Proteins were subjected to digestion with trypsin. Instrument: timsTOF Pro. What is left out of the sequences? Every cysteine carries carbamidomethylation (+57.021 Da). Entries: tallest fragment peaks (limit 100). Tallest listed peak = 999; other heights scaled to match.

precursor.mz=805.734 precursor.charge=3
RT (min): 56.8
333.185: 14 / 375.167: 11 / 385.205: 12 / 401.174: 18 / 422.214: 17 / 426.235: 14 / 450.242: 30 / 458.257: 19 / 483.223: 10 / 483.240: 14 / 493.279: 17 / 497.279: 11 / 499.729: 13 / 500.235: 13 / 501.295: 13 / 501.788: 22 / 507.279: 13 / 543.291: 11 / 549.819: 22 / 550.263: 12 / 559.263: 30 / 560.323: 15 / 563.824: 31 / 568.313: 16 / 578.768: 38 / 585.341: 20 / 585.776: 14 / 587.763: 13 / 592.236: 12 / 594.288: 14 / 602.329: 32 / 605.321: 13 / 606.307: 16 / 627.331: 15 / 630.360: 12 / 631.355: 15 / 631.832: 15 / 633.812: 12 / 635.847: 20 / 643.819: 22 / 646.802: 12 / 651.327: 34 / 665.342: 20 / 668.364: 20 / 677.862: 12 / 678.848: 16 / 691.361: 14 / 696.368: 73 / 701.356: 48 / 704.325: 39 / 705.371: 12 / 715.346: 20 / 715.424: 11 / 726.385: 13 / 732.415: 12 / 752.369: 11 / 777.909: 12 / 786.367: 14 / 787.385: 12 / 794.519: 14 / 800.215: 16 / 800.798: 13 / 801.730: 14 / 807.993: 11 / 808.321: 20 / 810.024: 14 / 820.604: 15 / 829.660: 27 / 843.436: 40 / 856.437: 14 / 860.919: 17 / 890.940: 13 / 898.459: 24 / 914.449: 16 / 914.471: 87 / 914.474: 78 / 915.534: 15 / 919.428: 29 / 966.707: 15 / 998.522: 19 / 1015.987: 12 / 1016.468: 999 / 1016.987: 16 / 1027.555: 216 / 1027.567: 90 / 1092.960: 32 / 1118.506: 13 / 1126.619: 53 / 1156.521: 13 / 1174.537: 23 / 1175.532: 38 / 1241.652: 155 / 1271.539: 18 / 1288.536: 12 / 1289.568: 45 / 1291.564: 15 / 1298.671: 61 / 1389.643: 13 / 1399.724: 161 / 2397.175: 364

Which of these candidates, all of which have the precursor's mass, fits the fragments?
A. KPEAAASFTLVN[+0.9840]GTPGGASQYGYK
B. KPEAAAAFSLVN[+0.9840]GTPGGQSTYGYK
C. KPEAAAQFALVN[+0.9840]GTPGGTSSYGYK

Answer C: KPEAAAQFALVN[+0.9840]GTPGGTSSYGYK. Looking at matched b and y ions, we get 3 for A, 4 for B and 16 for C.

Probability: 99%
Ions assigned: 426.235 is b4, 499.729 is y10-18^2, 500.235 is y10-18^2 isotope, 550.263 is y11-18^2, 559.263 is y11^2, 568.313 is b6, 578.768 is y12-18^2, 691.361 is b14-18^2, 696.368 is b7, 704.325 is y6, 843.436 is b8, 856.437 is b18^2, 890.940 is b19-18^2, 914.474 is b9, 1015.987 is b21-18^2, 1016.468 is y10, 1027.555 is b10, 1126.619 is b11, 1156.521 is y12-18, 1174.537 is y12, 1241.652 is b12, 1289.568 is y13, 1298.671 is b13, 1399.724 is b14